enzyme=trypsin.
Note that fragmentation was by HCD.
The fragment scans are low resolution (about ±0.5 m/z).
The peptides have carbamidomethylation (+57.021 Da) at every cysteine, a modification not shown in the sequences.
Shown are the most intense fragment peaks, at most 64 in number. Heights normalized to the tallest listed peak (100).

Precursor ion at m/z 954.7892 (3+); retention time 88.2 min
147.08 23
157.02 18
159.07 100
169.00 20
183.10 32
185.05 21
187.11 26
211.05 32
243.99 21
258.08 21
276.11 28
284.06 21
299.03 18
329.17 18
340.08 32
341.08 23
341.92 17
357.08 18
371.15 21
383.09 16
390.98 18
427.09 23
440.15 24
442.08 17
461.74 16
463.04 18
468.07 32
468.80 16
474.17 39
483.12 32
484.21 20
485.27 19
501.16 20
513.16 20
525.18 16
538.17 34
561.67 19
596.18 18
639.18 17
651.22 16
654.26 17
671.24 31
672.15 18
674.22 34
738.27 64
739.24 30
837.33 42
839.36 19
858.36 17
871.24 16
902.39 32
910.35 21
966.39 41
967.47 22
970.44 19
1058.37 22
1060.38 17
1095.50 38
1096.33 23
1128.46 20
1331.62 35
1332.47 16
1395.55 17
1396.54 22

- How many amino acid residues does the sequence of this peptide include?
  Number of residues: 26.

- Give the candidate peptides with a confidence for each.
  SVQGELGWIASPLEGGWEEVSIM(+15.99)DEK
Reliability: confident, 99%
Runners-up: n/a

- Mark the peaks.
  147.08 (y1), 159.07 (imm W), 169.00 (b2-H2O), 187.11 (b2), 258.08 (y2-H2O), 276.11 (y2), 501.16 (b5), 538.17 (y4), 596.18 (b6-H2O), 651.22 (y5), 654.26 (b7-NH3), 671.24 (b7), 738.27 (y6), 739.24 (y6 isotope), 837.33 (y7), 839.36 (b8-H2O), 902.39 (y16-H2O 2+), 966.39 (y8), 967.47 (y8 isotope), 970.44 (b9), 1095.50 (y9), 1096.33 (y9 isotope), 1128.46 (b11), 1395.55 (y12)

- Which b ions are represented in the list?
  b2, b5, b7, b9 and b11.

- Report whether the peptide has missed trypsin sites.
  There are none.

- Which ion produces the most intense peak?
  m/z 159.07 is labelled imm W, which refers to the immonium ion of tryptophan.

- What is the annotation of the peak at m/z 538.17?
  What appears at m/z 538.17 is y4, namely the last 4 residues (MDEK), charge 1+.